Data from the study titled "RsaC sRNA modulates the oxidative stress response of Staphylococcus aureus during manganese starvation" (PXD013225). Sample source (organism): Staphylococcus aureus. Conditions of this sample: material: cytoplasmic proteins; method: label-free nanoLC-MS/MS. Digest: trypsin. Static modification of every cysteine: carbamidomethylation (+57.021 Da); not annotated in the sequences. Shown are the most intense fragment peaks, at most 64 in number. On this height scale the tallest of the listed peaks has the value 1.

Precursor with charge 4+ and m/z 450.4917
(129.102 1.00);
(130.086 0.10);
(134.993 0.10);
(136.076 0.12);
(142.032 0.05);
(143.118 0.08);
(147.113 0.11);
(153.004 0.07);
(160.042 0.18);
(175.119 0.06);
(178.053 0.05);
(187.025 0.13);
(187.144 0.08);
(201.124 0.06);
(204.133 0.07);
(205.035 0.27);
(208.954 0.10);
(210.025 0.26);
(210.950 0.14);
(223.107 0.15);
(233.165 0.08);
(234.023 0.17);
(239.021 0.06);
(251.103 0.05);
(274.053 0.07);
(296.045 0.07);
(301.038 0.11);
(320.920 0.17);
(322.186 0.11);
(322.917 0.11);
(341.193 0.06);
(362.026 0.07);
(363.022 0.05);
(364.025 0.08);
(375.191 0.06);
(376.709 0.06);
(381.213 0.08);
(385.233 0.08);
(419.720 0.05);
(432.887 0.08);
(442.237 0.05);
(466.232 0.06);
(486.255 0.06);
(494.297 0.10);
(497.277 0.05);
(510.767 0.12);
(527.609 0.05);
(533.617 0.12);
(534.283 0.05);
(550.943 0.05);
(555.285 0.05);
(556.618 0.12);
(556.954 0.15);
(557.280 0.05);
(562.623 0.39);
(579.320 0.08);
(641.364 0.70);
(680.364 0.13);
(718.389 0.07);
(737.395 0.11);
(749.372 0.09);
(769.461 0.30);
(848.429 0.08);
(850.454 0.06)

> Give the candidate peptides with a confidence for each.
LSYIRDVNTGTKEFR
Posterior probability: 99%

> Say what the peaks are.
imm. Y = 136.076 | y1 = 175.119 | b2 = 201.124 | y2 = 322.186 | y7++ = 419.720 | y13+++ = 533.617 | y14+++ = 562.623 | y4 = 579.320 | y5 = 680.364 | y12++ = 718.389 | y6 = 737.395

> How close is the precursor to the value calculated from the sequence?
Theoretical m/z = 450.4916, thus error = +0.2 ppm.

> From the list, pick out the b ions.
b2.

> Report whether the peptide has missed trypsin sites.
2 left uncut: after R5 and K12.